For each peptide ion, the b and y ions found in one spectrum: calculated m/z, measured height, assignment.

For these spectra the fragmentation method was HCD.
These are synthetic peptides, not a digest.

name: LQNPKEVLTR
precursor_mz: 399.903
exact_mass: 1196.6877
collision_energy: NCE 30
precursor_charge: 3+
peak_list:
- [175.1190, 19, "y1"]
- [242.1499, 31, "b2"]
- [276.1666, 24, "y2"]
- [356.1928, 4, "b3"]
- [373.2320, 18, "y6²⁺"]
- [389.2507, 49, "y3"]
- [421.7584, 91, "y7²⁺"]
- [478.7798, 54, "y8²⁺"]
- [488.3191, 49, "y4"]
- [542.8091, 37, "y9²⁺"]
- [617.3617, 100, "y5"]
- [710.3832, 6, "b6"]
- [745.4567, 19, "y6"]
- [842.5094, 49, "y7"]

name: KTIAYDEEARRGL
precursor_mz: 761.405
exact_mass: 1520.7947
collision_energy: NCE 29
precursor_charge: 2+
peak_list:
- [230.1499, 7, "b2"]
- [345.2245, 14, "y3"]
- [414.2711, 11, "b4"]
- [415.7276, 24, "y7²⁺"]
- [554.7727, 6, "y9²⁺"]
- [572.3627, 25, "y5"]
- [577.3344, 7, "b5"]
- [590.2913, 12, "y10²⁺"]
- [646.8333, 26, "y11²⁺"]
- [667.3466, 25, "b11²⁺"]
- [692.3614, 81, "b6"]
- [695.8573, 15, "b12²⁺"]
- [697.3572, 29, "y12²⁺"]
- [701.4053, 19, "y6"]
- [821.4039, 14, "b7"]
- [830.4479, 100, "y7"]
- [945.4749, 8, "y8"]
- [950.4465, 11, "b8"]
- [1108.5382, 10, "y9"]
- [1179.5753, 12, "y10"]

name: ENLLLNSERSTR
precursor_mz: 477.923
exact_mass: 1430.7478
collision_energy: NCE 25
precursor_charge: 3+
peak_list:
- [244.0928, 6, "b2"]
- [357.1768, 3, "b3"]
- [368.1908, 4, "y6²⁺"]
- [425.2123, 30, "y7²⁺"]
- [481.7543, 100, "y8²⁺"]
- [538.2964, 55, "y9²⁺"]
- [594.8384, 26, "y10²⁺"]
- [651.8599, 4, "y11²⁺"]

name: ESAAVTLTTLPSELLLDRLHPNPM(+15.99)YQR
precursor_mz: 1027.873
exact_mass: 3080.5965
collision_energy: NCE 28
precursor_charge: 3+
peak_list:
- [175.1190, 7, "y1"]
- [217.0819, 5, "b2"]
- [288.1190, 25, "b3"]
- [359.1561, 45, "b4"]
- [458.2245, 15, "b5"]
- [466.2408, 4, "y3"]
- [559.2722, 7, "b6"]
- [664.3380, 19, "y10²⁺"]
- [672.3563, 5, "b7"]
- [721.8515, 1, "y11²⁺"]
- [773.4039, 4, "b8"]
- [834.9355, 1, "y13²⁺"]
- [891.4776, 7, "y14²⁺"]
- [921.4247, 6, "y7"]
- [955.9989, 2, "y15²⁺"]
- [999.5149, 4, "y16²⁺"]
- [1048.0413, 87, "y17²⁺"]
- [1058.4836, 1, "y8"]
- [1104.5834, 25, "y18²⁺"]
- [1155.1072, 45, "y19²⁺"]
- [1171.5677, 2, "y9"]
- [1205.6310, 82, "y20²⁺"]
- [1262.1731, 40, "y21²⁺"]
- [1312.6969, 100, "y22²⁺"]
- [1327.6688, 4, "y10"]
- [1362.2311, 22, "y23²⁺"]
- [1397.7496, 7, "y24²⁺"]

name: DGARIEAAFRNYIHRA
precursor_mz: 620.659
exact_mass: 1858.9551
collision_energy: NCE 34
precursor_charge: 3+
peak_list:
- [173.0557, 22, "b2"]
- [244.0928, 33, "b3"]
- [246.1561, 22, "y2"]
- [383.2150, 33, "y3"]
- [400.1939, 22, "b4"]
- [465.2568, 11, "y7²⁺"]
- [496.2990, 33, "y4"]
- [538.7911, 11, "y8²⁺"]
- [544.2858, 44, "b10²⁺"]
- [574.3096, 33, "y9²⁺"]
- [601.3073, 56, "b11²⁺"]
- [609.8282, 100, "y10²⁺"]
- [642.3206, 56, "b6"]
- [659.3624, 33, "y5"]
- [674.3495, 100, "y11²⁺"]
- [682.8389, 22, "b12²⁺"]
- [713.3577, 22, "b7"]
- [730.8915, 100, "y12²⁺"]
- [739.3810, 67, "b13²⁺"]
- [773.4053, 56, "y6"]
- [784.3948, 44, "b8"]
- [807.9104, 56, "b14²⁺"]
- [931.4632, 11, "b9"]

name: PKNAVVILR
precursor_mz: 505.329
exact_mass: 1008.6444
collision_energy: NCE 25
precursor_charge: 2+
peak_list:
- [175.1190, 5, "y1"]
- [226.1550, 52, "b2"]
- [288.2030, 3, "y2"]
- [340.1979, 11, "b3"]
- [401.2871, 5, "y3"]
- [411.2350, 8, "b4"]
- [456.8031, 35, "y8²⁺"]
- [500.3555, 22, "y4"]
- [510.3035, 11, "b5"]
- [599.4239, 20, "y5"]
- [609.3719, 4, "b6"]
- [670.4610, 21, "y6"]
- [722.4559, 2, "b7"]
- [784.5040, 100, "y7"]
- [835.5400, 2, "b8"]
- [912.5989, 5, "y8"]

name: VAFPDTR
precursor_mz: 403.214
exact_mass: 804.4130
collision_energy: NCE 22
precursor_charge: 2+
peak_list:
- [171.1128, 42, "b2"]
- [244.6268, 18, "y4²⁺"]
- [276.1666, 40, "y2"]
- [318.1610, 65, "y5²⁺"]
- [391.1936, 6, "y3"]
- [488.2463, 100, "y4"]
- [635.3148, 71, "y5"]
- [706.3519, 34, "y6"]

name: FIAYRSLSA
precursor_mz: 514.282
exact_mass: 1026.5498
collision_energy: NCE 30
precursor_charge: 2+
peak_list:
- [177.0870, 6, "y2"]
- [261.1598, 16, "b2"]
- [332.1969, 2, "b3"]
- [533.3042, 3, "y5"]
- [696.3675, 13, "y6"]
- [738.3933, 2, "b6"]
- [767.4046, 100, "y7"]
- [851.4774, 4, "b7"]
- [880.4887, 7, "y8"]

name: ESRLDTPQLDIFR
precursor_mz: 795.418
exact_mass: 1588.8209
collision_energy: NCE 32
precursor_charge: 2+
peak_list:
- [175.1190, 31, "y1"]
- [217.0819, 3, "b2"]
- [322.1874, 8, "y2"]
- [373.1830, 14, "b3"]
- [435.2714, 77, "y3"]
- [444.7505, 3, "y7²⁺"]
- [464.2302, 4, "b8²⁺"]
- [486.2671, 4, "b4"]
- [520.7722, 3, "b9²⁺"]
- [550.2984, 8, "y4"]
- [578.2856, 8, "b10²⁺"]
- [601.2940, 67, "b5"]
- [663.3824, 3, "y5"]
- [687.3804, 4, "y11²⁺"]
- [702.3417, 14, "b6"]
- [730.8964, 100, "y12²⁺"]
- [791.4410, 3, "y6"]
- [888.4938, 41, "y7"]
- [927.4531, 6, "b8"]
- [989.5414, 71, "y8"]
- [1040.5371, 4, "b9"]
- [1104.5684, 18, "y9"]
- [1155.5641, 62, "b10"]
- [1217.6525, 15, "y10"]
- [1268.6481, 8, "b11"]
- [1415.7166, 9, "b12"]